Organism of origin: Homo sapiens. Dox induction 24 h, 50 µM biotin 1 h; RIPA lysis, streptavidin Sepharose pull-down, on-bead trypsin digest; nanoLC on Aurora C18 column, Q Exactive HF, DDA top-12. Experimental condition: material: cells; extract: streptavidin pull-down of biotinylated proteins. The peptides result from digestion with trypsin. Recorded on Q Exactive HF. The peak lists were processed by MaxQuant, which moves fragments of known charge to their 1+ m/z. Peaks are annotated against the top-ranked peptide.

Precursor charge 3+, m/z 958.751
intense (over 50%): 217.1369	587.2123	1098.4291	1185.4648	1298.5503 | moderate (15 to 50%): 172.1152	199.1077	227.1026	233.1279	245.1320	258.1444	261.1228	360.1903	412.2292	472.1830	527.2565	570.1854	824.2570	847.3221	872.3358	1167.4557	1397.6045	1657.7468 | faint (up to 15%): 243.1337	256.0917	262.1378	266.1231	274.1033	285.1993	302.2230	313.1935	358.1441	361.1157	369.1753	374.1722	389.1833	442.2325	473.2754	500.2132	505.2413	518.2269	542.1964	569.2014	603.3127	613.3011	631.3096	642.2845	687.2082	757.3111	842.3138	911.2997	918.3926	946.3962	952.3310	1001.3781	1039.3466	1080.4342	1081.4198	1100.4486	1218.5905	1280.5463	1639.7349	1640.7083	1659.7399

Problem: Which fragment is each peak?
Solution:
ion	m/z
internal PE-CO	199.1077
a_2	217.1369
internal PE	227.1026
internal PY-CO	233.1279
internal LE	243.1337
b_2	245.1320
internal ESG-H2O	256.0917
y_2-NH3	258.1444
internal PY	261.1228
internal HQ	266.1231
internal ESG	274.1033
internal PEM	358.1441
internal PYV	360.1903
internal MND	361.1157
b_3	374.1722
y_3	412.2292
internal PEMN	472.1830
internal PYVL	473.2754
b_5-H2O	500.2132
b_5	518.2269
y_4	527.2565
internal PEMND	587.2123
a_6	603.3127
b_6-H2O	613.3011
b_6	631.3096
y_5	642.2845
internal PEDDDD	687.2082
y_6	757.3111
y_7	872.3358
y_8	1001.3781
y_9-H2O	1080.4342
y_9	1098.4291
y_10-H2O	1167.4557
y_10	1185.4648
y_11-H2O	1280.5463
y_11	1298.5503
y_12	1397.6045
y_14-H2O	1639.7349
y_14-NH3	1640.7083
y_14	1657.7468

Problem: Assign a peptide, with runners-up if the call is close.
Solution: MLESGLPEMNDPYVLSPEDDDDHQK
Certainty: 0.99